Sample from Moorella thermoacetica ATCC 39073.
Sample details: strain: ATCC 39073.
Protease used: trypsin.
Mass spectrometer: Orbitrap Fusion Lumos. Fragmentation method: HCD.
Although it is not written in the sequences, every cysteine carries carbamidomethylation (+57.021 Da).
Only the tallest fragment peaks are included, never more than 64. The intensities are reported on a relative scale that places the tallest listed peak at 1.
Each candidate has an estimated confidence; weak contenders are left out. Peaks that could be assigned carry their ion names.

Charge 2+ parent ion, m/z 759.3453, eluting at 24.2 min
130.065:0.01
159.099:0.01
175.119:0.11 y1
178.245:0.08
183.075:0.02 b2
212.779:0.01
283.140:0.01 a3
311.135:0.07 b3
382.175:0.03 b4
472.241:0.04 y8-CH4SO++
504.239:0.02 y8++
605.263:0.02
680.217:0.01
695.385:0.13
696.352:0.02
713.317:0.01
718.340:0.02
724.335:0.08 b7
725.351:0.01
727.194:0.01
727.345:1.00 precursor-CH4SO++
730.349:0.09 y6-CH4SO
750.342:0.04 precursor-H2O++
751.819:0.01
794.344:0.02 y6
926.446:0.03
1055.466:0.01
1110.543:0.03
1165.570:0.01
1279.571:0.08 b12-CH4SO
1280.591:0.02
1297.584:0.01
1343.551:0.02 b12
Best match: [Gln->pyro-Glu]-QAQAEGRPPM[Oxidation]YDR
Probability correct: 99%
Modifications: cyclisation to pyroglutamate on the N-terminus and oxidation on M10
Formula: C63H96N20O22S
Calculated monoisotopic mass: 1516.6729 Da
Precursor error: +2.1 ppm
Intensity explained: 77%
Bond coverage: 6 of 12
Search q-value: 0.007
Measured neutral mass: 1516.676 Da